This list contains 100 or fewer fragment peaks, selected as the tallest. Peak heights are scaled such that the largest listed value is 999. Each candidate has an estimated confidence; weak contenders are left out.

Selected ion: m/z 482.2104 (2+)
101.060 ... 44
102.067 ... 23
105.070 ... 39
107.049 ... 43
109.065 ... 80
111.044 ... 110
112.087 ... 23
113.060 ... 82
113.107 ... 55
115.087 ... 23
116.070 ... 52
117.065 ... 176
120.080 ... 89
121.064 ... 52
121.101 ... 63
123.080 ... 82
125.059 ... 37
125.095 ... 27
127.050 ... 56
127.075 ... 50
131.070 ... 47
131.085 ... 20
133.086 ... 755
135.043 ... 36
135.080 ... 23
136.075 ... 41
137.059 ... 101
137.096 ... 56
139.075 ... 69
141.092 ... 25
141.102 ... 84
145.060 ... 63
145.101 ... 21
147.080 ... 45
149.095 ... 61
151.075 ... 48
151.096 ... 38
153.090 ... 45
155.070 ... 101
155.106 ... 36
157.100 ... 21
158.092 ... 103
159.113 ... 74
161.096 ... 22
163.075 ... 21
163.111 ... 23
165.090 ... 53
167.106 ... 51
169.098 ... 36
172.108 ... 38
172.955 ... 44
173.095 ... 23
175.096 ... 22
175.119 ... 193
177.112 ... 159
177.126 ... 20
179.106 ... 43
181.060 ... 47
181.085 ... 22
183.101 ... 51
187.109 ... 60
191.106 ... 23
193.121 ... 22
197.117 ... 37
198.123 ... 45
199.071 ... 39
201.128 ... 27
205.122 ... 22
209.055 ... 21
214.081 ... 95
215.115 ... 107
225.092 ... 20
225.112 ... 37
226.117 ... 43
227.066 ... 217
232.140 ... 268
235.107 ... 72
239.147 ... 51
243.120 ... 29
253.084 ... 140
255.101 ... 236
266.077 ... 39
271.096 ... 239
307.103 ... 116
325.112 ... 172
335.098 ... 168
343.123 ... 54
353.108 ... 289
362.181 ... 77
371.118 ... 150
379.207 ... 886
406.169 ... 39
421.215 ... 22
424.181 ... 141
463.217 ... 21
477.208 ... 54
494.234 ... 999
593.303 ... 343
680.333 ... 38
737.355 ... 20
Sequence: (pyro)-QDGSVDFGR
Posterior probability: 99%
Mods: cyclisation to pyroglutamate on the N-terminus
Formula: C40H58N12O16
Calculated mass: 962.4094 Da
Precursor error: -3.2 ppm
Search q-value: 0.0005
Organism: Homo sapiens
Measured neutral mass: 962.406 Da
Fragment annotation: 112.087 is immonium R-NH3; 117.065 is int GS-CO; 120.080 is immonium F; 127.050 is int GS-H2O; 145.060 is int GS; 158.092 is y1-NH3; 159.113 is int SV-CO; 169.098 is int SV-H2O; 175.119 is y1; 187.109 is int SV; 199.071 is a2; 209.055 is b2-H2O; 215.115 is y2-NH3; 227.066 is b2; 232.140 is y2; 266.077 is b3-H2O; 343.123 is a4; 353.108 is b4-H2O; 362.181 is y3-NH3; 371.118 is b4; 379.207 is y3; 477.208 is y4-NH3; 494.234 is y4; 593.303 is y5; 680.333 is y6; 737.355 is y7

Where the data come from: The study's record names Mycobacterium tuberculosis and Homo sapiens. Proteomic survey of sputum and blood plasma from people with active tuberculosis, latent tuberculosis and healthy individuals, aiming to find biomarkers that distinguish infection outcomes. Sample details: material: blood plasma; extract: FASP tryptic digest. The digesting enzyme was trypsin. Spectra were recorded on Q Exactive using HCD fragmentation.